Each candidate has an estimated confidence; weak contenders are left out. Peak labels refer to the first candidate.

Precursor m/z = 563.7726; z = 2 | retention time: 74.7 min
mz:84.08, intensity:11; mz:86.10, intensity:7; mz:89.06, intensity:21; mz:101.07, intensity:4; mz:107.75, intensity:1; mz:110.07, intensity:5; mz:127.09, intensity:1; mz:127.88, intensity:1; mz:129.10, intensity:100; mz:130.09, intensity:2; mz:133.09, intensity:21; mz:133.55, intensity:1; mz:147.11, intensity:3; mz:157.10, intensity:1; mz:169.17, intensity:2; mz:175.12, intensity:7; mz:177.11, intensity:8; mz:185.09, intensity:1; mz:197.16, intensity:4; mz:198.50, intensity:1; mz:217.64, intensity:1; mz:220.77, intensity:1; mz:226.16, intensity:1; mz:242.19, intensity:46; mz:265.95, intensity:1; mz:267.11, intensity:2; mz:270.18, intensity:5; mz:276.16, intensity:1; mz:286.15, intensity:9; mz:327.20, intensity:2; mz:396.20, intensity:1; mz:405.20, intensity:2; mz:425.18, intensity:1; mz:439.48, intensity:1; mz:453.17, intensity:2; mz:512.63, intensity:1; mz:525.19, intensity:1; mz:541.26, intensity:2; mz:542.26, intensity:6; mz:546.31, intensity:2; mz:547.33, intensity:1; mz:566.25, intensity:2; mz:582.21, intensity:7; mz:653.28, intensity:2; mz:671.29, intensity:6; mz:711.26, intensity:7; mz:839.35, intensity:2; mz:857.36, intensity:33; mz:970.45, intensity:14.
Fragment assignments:
y(1)	147.11
y(2)	276.16
y(3)	405.20
y(4)	542.26
y(5)	671.29
y(7)	857.36
y(8)	970.45
b(1)	157.10
b(2)	270.18
b(3)	327.20
y(1)-NH3	130.09
y(5)-H2O	653.28
y(7)-H2O	839.35
a(1)	129.10
a(2)	242.19
internal EH	267.11
internal GEEH	453.17
K-NH3 immonium	84.08
L/I immonium	86.10
H immonium	110.07
Peptide candidates:
1) [Carbamidomethyl]-VLGEEHEEK, good, 90%
Modified residues: carbamidomethylation on the N-terminus
Precursor error: +0.4 ppm
Bond coverage: 8 of 8
Source protein: Bifunctional DNA-directed RNA polymerase subunit beta-beta' (rpoBC, O25806)
Protein positions: 1052-1060
Order taken from the database: none

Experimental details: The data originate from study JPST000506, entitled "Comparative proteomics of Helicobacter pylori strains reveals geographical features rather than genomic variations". Conditions of this sample: organism: Helicobacter pylori. enzyme=trypsin.